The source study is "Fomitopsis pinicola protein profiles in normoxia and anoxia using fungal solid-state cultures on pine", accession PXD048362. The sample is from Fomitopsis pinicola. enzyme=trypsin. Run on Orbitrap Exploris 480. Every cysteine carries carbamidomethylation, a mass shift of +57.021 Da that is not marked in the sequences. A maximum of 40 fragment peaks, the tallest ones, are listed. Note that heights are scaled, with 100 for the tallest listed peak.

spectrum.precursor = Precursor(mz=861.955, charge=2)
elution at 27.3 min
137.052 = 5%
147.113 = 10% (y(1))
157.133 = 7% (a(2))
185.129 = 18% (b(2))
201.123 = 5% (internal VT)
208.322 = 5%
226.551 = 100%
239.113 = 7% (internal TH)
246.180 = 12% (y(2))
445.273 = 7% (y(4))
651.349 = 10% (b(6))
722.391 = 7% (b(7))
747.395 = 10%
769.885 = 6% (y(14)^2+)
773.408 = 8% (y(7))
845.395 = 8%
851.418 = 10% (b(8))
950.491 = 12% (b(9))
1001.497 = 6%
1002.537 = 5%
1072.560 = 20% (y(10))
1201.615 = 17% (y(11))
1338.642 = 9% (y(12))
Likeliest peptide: AIVTHEAEVAQEQAVK
ID confidence: almost certain, 99%
Modifications: none
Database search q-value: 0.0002
Source protein: Caprin-1 dimerization domain-containing protein (FOMPIDRAFT_1163614, S8FEH1)
Location: 151-166
Order not fixed by the main ion series: A1-I2, V3-T4, A10-E12, Q13-A14